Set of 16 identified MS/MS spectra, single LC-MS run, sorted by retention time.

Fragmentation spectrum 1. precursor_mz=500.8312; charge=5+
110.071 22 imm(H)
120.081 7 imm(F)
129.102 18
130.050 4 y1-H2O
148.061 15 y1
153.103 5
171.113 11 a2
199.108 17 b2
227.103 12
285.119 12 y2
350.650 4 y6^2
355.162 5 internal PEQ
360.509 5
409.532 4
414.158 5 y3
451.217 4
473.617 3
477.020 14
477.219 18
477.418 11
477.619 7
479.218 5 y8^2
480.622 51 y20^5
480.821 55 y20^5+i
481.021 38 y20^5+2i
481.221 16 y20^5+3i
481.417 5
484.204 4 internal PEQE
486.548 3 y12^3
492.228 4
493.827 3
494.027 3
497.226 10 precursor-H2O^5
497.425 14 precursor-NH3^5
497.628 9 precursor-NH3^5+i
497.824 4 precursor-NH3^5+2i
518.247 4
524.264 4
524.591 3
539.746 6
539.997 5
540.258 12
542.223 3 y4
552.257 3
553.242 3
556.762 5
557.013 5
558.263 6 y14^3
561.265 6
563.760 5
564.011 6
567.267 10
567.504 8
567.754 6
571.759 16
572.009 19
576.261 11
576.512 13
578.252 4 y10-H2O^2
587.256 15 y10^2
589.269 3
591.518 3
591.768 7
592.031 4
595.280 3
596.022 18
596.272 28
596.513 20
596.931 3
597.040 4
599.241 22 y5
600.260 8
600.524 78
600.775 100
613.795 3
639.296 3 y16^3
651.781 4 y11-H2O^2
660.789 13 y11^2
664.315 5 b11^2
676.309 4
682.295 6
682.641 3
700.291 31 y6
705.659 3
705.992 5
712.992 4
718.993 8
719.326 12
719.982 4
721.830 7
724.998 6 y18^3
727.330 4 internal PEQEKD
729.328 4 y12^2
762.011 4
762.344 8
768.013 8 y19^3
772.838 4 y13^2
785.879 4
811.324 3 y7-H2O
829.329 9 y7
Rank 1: TPEQEKDKSHFTDKETGQEHE (confidence 0.99)
Molecular formula: C104H158N30O42 | Precursor error: +1.8 ppm | Matched intensity: 42% | Species: Homo sapiens

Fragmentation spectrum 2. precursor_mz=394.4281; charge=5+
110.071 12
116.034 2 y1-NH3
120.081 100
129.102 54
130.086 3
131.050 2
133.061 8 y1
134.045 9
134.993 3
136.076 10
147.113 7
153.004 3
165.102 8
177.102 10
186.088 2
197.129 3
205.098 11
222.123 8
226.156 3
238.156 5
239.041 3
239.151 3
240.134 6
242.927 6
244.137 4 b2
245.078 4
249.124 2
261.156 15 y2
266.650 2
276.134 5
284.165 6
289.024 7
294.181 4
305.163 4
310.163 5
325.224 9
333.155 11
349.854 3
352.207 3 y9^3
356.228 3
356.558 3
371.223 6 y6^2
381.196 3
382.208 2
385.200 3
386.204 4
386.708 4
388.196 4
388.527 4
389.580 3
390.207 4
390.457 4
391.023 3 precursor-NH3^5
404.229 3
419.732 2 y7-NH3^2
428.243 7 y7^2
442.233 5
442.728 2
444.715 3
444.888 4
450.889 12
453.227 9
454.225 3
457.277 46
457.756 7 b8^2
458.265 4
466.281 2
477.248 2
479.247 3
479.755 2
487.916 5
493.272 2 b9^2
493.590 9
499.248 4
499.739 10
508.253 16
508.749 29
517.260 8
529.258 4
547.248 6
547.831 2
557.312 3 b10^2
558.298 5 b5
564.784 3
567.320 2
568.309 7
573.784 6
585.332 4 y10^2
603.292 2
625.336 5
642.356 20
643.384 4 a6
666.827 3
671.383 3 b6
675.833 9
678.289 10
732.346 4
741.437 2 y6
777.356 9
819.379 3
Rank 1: SRISNLKDAKNPNLRKN (confidence 0.90)
Molecular formula: C82H146N30O26 | Precursor error: +0.8 ppm | Matched intensity: 11% | Species: Homo sapiens

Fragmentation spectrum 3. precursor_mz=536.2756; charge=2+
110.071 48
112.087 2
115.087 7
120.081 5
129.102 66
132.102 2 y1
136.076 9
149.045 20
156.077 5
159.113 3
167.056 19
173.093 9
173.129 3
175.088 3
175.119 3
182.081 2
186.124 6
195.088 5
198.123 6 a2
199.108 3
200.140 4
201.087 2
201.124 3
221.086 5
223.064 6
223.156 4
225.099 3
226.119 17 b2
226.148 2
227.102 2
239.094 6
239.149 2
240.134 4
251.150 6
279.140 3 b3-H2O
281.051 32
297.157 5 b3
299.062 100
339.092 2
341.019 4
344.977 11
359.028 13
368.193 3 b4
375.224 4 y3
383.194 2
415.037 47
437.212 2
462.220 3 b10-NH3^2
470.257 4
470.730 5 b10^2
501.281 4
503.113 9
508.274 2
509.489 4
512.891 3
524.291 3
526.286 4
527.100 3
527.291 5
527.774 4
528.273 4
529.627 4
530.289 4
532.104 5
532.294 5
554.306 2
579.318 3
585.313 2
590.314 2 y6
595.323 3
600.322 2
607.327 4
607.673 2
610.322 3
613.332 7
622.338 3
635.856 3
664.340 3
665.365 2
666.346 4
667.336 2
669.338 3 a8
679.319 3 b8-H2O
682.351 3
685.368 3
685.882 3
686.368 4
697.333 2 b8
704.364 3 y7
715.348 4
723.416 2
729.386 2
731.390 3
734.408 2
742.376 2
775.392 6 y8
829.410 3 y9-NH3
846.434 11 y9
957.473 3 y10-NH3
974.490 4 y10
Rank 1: PQAANGSAKDL (confidence 0.90)
Molecular formula: C44H74N14O17 | Precursor error: +0.9 ppm | Matched intensity: 12% | Species: Homo sapiens

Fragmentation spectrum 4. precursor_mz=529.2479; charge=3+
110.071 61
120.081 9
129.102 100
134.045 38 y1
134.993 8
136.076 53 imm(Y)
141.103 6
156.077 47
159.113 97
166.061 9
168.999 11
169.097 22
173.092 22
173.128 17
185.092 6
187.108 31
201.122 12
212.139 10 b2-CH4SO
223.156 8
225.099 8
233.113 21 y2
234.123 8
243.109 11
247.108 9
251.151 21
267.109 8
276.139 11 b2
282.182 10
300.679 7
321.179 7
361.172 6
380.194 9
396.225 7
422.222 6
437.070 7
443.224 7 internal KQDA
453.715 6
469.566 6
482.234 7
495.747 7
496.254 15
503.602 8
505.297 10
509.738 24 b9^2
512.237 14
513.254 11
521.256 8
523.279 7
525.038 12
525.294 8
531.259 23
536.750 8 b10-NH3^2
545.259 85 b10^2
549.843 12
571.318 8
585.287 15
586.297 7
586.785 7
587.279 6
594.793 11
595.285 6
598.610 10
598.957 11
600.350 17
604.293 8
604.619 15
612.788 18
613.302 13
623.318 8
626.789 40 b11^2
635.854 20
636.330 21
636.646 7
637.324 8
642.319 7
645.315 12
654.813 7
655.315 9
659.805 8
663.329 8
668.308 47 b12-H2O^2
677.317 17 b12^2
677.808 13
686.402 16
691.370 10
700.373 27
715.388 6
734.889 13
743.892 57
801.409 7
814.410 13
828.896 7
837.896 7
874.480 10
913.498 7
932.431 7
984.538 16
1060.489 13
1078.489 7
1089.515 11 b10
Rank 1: M[Oxidation]KQDASRNAAYTVD (confidence 0.90)
Molecular formula: C64H104N20O25S | Precursor error: +1.0 ppm | Matched intensity: 23% | Species: Homo sapiens
Looks chimeric with: VSEGTKAVTKYTSSK, 3+, precursor 529.28. Ions: b2 187.108, y3 321.179, y4 422.222, y5 585.287, y8 913.498, y9 984.538

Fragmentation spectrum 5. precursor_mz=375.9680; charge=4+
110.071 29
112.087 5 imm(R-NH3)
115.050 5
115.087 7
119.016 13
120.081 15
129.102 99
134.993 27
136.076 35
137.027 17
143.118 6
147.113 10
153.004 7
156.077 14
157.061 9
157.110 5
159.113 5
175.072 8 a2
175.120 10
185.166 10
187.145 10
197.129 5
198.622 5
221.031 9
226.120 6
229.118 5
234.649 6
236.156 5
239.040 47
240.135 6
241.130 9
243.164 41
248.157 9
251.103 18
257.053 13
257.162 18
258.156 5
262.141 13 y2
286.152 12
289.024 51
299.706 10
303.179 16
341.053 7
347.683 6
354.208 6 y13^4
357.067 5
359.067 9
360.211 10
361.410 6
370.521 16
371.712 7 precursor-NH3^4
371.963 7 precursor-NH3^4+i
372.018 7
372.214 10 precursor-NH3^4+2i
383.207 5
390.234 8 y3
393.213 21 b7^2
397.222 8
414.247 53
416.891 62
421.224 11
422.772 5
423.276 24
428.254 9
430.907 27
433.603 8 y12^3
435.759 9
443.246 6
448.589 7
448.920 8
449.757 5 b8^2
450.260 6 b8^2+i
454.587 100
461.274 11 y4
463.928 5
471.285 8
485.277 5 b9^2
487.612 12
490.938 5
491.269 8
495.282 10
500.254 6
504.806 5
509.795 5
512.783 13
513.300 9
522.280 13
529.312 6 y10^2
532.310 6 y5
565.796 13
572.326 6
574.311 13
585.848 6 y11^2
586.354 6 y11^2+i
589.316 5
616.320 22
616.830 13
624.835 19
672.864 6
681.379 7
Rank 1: SDKINRALAAAKKD (confidence 0.90)
Molecular formula: C63H113N21O21 | Precursor error: +0.6 ppm | Matched intensity: 11% | Species: Homo sapiens

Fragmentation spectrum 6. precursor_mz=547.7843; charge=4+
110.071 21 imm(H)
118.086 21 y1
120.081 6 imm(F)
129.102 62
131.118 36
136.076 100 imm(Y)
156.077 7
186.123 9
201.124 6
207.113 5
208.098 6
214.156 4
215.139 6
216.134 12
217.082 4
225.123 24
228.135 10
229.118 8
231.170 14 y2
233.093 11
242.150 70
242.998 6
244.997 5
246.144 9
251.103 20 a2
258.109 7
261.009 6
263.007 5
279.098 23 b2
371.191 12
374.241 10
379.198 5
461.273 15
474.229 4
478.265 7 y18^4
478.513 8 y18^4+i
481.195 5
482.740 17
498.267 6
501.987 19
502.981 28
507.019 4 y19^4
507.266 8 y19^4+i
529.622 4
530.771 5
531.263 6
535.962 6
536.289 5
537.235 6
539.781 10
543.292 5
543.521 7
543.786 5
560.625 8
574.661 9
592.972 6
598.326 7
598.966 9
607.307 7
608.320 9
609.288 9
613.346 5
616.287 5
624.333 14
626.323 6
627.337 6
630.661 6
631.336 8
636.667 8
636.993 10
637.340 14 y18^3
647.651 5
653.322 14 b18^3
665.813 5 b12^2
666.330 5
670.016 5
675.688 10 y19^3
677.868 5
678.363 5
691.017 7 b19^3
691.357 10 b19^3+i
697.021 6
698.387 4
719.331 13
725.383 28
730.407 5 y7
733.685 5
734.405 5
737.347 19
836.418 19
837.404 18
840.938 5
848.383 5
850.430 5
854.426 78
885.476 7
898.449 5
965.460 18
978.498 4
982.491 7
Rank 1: YDSTHGKFHGTVKAENGKLV (confidence 0.90)
Molecular formula: C97H150N28O30 | Precursor error: +0.4 ppm | Matched intensity: 25% | Species: Homo sapiens
Looks chimeric with: LQETYSKQV, 2+, precursor 548.29. Ions: b2 242.150, y2 246.144, b3 371.191, y3 374.241, y4 461.273, y5 624.333, y6 725.383, b7 850.430, y7 854.426

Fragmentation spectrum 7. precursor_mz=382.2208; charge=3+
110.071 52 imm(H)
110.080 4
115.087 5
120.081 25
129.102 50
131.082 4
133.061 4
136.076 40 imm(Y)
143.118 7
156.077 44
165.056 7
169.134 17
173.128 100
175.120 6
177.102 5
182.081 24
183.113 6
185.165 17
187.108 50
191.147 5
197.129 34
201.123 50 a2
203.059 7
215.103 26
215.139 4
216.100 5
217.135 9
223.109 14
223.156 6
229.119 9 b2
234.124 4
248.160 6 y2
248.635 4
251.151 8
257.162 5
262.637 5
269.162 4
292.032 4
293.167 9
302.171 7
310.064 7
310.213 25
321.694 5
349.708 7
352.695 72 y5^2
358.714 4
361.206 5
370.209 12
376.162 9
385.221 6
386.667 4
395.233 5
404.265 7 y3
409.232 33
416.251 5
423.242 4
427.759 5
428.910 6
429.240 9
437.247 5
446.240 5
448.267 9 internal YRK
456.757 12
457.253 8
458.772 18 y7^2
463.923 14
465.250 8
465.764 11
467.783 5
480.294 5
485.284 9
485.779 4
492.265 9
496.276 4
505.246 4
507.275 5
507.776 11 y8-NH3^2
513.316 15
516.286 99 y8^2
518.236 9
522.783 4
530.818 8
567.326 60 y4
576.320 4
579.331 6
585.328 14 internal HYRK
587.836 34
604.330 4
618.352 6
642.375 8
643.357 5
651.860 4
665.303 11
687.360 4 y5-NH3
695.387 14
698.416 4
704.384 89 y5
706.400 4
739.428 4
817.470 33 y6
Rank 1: IDVIHYRKT (confidence 0.99)
Molecular formula: C52H85N15O14 | Precursor error: +0.5 ppm | Matched intensity: 38% | Species: Homo sapiens

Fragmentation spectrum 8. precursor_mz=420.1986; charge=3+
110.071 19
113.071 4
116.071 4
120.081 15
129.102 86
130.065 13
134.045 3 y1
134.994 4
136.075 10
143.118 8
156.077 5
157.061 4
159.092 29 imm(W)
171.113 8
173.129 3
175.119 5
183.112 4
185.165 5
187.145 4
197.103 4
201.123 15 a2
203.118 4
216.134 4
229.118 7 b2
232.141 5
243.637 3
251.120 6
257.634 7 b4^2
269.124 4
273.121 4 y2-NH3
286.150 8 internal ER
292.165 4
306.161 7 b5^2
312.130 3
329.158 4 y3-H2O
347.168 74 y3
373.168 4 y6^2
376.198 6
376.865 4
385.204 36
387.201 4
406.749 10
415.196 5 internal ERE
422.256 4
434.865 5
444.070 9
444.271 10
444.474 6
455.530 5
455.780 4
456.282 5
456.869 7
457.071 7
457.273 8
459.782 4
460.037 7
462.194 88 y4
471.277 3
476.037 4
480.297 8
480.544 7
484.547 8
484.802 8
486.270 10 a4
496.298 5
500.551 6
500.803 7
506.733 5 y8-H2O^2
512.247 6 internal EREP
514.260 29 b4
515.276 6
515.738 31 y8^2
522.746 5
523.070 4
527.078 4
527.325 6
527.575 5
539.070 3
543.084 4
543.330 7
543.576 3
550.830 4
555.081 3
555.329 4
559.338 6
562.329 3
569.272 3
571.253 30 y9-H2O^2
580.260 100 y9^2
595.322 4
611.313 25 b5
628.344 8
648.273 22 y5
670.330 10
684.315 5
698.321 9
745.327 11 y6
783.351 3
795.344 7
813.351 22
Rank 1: VEREPWDGRD (confidence 0.99)
Molecular formula: C53H79N17O19 | Precursor error: +0.1 ppm | Matched intensity: 48% | Species: Homo sapiens

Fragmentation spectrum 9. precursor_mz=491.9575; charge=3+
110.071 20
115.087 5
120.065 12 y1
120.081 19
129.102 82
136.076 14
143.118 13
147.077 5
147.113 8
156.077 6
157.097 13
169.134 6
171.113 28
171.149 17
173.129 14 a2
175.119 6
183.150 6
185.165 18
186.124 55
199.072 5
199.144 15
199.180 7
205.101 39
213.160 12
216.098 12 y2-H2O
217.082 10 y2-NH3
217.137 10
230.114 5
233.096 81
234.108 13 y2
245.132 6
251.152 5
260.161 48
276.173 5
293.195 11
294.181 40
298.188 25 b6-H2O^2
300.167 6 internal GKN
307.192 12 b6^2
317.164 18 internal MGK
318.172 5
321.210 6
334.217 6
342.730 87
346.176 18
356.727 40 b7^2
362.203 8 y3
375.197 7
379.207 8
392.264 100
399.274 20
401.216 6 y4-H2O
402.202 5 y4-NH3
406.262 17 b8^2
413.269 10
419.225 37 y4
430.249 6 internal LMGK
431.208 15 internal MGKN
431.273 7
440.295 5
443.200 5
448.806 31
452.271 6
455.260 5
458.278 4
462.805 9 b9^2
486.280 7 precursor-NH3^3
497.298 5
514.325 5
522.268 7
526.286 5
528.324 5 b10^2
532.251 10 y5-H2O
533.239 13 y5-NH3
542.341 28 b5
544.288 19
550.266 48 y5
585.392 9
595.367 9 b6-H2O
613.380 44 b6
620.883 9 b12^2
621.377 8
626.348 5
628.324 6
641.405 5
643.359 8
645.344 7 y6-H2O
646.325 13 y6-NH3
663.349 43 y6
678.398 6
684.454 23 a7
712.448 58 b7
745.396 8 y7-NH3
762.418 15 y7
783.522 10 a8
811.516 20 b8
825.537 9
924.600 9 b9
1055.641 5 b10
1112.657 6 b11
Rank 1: SLRGKAVVLMGKNT (confidence 0.99)
Molecular formula: C63H116N20O18S | Precursor error: +0.6 ppm | Matched intensity: 39% | Species: Homo sapiens

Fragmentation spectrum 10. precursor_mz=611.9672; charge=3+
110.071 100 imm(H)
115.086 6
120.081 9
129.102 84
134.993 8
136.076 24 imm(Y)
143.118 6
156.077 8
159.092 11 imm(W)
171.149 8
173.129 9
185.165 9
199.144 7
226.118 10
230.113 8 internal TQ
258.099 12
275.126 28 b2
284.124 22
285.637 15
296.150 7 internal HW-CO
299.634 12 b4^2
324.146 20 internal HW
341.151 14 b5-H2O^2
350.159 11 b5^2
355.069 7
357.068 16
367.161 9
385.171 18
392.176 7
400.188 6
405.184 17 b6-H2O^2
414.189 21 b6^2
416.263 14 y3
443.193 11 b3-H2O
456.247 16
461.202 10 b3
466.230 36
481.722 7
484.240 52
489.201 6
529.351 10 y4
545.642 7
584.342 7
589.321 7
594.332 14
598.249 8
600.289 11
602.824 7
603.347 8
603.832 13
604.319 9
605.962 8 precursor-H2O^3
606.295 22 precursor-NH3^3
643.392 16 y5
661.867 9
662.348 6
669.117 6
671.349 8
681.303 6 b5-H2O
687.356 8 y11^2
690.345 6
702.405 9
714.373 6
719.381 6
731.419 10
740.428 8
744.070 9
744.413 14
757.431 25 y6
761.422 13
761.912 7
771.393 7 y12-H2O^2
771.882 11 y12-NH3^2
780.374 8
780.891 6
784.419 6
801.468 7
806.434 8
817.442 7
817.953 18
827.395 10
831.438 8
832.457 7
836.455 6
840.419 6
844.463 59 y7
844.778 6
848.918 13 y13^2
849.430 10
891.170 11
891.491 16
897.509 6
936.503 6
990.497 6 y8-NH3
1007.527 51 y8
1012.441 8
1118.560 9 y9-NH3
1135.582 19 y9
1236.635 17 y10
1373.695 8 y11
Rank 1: HHWHTQYSNNIRQL (confidence 0.99)
Molecular formula: C81H116N28O22 | Precursor error: -1.2 ppm | Matched intensity: 44% | Species: Homo sapiens

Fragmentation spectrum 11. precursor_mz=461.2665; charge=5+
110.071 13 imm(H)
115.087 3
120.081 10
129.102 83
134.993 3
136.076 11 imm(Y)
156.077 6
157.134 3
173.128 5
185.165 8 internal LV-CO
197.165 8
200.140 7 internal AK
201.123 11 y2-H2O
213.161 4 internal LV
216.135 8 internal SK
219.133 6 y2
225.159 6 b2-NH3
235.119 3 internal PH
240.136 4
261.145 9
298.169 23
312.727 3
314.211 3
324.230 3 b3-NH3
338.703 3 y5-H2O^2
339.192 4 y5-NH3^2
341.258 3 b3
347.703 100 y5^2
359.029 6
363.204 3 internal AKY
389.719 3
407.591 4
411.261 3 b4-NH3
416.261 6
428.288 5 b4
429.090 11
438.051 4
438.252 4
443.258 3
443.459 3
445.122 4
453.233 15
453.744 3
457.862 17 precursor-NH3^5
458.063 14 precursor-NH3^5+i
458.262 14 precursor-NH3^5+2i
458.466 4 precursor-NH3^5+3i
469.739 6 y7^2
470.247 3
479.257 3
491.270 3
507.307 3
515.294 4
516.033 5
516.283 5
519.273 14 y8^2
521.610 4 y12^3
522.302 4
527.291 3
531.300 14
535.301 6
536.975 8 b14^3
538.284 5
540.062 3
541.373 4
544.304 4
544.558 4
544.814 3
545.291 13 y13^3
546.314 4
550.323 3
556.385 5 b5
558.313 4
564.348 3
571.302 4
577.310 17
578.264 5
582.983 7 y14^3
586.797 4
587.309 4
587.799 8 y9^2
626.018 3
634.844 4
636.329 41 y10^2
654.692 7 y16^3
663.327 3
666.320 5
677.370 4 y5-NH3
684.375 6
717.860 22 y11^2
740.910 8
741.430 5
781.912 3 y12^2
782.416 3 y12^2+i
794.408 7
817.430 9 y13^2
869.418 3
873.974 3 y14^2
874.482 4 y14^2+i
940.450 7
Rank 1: KLVSKIAKYPHVEDYRRTV (confidence 0.99)
Molecular formula: C105H172N30O28 | Precursor error: +0.2 ppm | Matched intensity: 50% | Species: Homo sapiens

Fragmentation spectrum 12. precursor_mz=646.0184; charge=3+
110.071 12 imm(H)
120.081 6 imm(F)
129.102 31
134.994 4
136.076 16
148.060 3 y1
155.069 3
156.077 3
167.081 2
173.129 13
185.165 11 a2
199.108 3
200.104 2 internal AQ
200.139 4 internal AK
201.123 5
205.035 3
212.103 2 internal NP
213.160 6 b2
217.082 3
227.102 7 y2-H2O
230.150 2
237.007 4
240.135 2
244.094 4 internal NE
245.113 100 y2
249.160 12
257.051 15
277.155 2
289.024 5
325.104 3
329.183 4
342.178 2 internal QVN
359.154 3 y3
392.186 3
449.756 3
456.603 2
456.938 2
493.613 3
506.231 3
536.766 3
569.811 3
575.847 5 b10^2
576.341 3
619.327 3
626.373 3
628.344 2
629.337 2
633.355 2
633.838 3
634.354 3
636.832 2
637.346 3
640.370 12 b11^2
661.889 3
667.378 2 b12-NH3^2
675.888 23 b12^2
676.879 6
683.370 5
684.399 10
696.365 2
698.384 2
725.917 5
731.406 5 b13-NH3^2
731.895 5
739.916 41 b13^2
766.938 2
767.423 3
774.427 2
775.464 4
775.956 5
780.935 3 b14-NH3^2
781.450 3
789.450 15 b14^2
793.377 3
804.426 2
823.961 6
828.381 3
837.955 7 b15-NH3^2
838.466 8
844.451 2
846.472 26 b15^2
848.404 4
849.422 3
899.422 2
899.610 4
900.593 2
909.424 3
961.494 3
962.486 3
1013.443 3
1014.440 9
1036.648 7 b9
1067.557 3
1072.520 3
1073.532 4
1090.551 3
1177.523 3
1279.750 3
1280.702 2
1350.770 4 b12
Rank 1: LVAKLRAFHNEAQVNPE (confidence 0.99)
Molecular formula: C86H138N26O25 | Precursor error: +0.4 ppm | Matched intensity: 49% | Species: Homo sapiens

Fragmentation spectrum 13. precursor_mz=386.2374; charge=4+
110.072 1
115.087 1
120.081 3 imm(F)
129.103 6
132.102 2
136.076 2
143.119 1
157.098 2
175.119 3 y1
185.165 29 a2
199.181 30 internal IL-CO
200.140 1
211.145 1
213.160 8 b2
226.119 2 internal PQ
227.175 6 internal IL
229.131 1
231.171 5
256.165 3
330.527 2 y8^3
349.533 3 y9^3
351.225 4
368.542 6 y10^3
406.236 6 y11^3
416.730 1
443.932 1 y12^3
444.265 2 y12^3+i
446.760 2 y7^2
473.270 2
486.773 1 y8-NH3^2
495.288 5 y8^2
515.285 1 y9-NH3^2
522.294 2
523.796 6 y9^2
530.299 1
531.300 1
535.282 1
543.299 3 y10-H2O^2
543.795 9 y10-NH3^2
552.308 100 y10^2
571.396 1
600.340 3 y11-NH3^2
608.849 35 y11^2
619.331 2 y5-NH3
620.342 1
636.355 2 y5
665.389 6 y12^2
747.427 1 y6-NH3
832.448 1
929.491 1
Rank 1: VILIGGPQKGTRFR (confidence 0.99)
Molecular formula: C70H120N22O17 | Precursor error: +0.2 ppm | Matched intensity: 86% | Species: Homo sapiens

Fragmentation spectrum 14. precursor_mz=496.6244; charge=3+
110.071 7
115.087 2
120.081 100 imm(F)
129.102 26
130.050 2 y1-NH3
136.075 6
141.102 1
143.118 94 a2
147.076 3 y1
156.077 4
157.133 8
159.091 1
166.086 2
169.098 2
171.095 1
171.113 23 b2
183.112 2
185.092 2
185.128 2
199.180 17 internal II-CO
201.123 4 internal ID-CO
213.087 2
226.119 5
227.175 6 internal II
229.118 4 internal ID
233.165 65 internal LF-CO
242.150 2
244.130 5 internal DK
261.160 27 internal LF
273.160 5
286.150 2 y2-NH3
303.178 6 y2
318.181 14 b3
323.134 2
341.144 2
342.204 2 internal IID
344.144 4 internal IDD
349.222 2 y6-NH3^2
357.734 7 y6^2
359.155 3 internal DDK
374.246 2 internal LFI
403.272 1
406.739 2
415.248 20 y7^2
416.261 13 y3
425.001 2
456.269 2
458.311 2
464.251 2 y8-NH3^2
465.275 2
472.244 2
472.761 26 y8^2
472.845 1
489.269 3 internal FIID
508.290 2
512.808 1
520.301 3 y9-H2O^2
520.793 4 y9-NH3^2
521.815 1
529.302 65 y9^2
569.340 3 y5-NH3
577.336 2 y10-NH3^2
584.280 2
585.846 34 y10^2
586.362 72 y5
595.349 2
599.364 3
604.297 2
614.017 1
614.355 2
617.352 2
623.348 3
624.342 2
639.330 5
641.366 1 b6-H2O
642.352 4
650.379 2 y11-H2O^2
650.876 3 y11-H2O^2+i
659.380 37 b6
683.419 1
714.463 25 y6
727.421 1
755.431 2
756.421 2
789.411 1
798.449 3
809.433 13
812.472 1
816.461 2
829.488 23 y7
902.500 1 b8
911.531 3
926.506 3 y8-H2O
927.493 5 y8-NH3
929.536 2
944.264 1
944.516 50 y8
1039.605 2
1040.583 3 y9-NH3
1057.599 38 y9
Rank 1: GLFIIDDKGILRQ (confidence 0.99)
Molecular formula: C68H114N18O19 | Precursor error: +0.4 ppm | Matched intensity: 83%

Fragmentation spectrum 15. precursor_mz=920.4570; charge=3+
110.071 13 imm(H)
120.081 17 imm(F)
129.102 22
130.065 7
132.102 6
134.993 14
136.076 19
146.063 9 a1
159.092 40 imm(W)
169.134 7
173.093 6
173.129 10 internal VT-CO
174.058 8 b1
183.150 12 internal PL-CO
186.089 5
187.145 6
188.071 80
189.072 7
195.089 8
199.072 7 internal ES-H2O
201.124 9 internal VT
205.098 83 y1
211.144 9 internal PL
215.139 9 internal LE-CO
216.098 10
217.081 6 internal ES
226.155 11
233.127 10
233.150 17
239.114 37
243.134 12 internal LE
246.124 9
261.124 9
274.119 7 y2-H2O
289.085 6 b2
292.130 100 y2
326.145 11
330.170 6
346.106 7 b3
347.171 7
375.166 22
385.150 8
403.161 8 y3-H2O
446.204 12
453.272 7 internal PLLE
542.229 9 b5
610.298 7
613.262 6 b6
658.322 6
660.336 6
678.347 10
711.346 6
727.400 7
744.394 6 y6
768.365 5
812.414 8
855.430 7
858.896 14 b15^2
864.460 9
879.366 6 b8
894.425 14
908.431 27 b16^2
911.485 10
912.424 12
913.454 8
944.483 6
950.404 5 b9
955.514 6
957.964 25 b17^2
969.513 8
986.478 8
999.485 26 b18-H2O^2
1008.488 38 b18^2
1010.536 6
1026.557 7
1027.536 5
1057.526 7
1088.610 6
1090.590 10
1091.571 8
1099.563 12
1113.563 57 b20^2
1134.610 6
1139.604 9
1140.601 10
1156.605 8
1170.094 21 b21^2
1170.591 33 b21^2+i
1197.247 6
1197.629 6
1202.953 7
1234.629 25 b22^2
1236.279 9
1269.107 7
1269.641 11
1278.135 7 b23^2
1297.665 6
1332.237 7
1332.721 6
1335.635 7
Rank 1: [Acetyl]-MDGPVAEHAKQEPFHVVTPLLESW (confidence 0.99)
Molecular formula: C126H187N31O37S | Precursor error: +2.4 ppm | Matched intensity: 51% | Species: Homo sapiens

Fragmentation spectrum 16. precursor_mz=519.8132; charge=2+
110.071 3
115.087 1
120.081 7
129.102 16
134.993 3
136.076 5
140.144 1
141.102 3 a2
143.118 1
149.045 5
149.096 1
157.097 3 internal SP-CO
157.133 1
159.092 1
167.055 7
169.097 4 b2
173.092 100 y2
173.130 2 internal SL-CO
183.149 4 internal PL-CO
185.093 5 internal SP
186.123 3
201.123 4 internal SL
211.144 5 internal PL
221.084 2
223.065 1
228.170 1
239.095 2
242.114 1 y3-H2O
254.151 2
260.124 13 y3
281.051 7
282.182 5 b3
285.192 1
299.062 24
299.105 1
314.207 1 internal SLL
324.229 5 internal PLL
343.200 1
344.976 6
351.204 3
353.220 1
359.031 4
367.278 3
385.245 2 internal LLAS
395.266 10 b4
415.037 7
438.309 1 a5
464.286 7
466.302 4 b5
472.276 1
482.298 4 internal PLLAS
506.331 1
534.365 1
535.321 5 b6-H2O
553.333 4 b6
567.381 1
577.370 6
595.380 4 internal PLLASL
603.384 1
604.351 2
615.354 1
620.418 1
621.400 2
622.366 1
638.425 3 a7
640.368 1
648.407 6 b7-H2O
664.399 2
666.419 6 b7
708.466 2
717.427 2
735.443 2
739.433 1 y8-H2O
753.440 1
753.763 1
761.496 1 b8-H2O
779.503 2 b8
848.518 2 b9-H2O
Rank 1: APLLASLLSPG (confidence 0.99)
Molecular formula: C48H83N11O14 | Precursor error: -0.2 ppm | Matched intensity: 57% | Species: Homo sapiens

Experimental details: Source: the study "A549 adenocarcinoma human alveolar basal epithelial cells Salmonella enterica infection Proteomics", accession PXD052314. The study covers Escherichia coli and Homo sapiens. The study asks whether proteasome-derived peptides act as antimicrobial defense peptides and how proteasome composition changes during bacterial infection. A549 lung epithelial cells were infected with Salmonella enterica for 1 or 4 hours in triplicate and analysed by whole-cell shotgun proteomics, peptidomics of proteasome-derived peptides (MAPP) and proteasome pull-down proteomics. The peptides went into the measurement without being digested by a protease. Mass spectrometer Orbitrap Exploris 480, fragmentation HCD.